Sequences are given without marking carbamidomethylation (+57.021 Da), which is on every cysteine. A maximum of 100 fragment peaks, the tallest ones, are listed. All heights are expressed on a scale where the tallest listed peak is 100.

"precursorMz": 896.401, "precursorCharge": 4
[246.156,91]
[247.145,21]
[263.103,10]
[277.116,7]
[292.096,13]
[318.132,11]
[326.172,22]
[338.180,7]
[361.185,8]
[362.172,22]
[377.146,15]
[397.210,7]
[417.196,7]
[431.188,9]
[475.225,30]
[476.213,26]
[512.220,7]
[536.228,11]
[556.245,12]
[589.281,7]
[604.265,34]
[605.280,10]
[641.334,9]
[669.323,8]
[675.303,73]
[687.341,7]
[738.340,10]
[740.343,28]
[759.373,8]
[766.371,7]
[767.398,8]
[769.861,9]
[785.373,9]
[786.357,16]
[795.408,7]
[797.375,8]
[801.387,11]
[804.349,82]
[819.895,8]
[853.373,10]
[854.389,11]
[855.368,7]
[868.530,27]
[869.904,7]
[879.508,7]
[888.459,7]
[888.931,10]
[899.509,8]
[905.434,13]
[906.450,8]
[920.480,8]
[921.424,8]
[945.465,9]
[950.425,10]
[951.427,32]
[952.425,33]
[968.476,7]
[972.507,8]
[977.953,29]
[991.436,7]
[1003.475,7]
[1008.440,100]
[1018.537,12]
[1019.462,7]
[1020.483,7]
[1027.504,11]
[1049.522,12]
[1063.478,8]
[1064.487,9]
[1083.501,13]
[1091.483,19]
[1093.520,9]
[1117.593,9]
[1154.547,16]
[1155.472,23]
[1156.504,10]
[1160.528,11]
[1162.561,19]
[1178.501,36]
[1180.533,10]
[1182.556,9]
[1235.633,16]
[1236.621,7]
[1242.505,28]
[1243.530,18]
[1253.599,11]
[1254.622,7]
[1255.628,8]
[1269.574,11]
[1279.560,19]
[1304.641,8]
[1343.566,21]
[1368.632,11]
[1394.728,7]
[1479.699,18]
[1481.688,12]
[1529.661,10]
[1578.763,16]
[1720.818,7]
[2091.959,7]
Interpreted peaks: y2 = 246.156 | y3 = 361.185 | y4 = 475.225 | y5 = 604.265 | y6 = 675.303 | y7 = 804.349 | y8 = 951.427 | y9 = 1008.440 | y10 = 1155.472 | y11 = 1242.505 | y12 = 1343.566 | y13 = 1529.661 | b2 = 247.145 | b3 = 362.172 | b4 = 476.213 | b7 = 801.387 | b14++ = 769.861 | b16++ = 869.904 | b18++ = 977.953 | b19++ = 1027.504 | y10-CH4SO = 1091.483 | b5-NH3 = 556.245 | b6-NH3 = 669.323 | b8-H2O = 854.389 | b16-H2O = 1720.818 | b23-NH3++ = 1279.560 | internal FD = 263.103 | internal FE = 277.116 | internal SM[Oxidation]G = 292.096 | internal TTD = 318.132 | internal PLD = 326.172 | internal FDN = 377.146 | internal PLDA = 397.210 | internal VTTD = 417.196 | y8 13C = 952.425
Matches:
#1 VFDNPLDACQGAHLVTTDVWTSM[Oxidation]GFEAENDAR, probability 0.99
Mods: oxidation on M23
Matched intensity: 56%
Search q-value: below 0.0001
Protein's organism: Cupriavidus metallidurans
Observed mass: 3581.575 Da

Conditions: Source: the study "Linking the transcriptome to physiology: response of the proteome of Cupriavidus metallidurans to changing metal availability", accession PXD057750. Biological source: Cupriavidus metallidurans CH34. The sample: medium: Tris-buffered mineral salt medium with sodium gluconate. The peptides result from digestion with trypsin. Mass spectrometer Orbitrap Exploris 480, fragmentation HCD.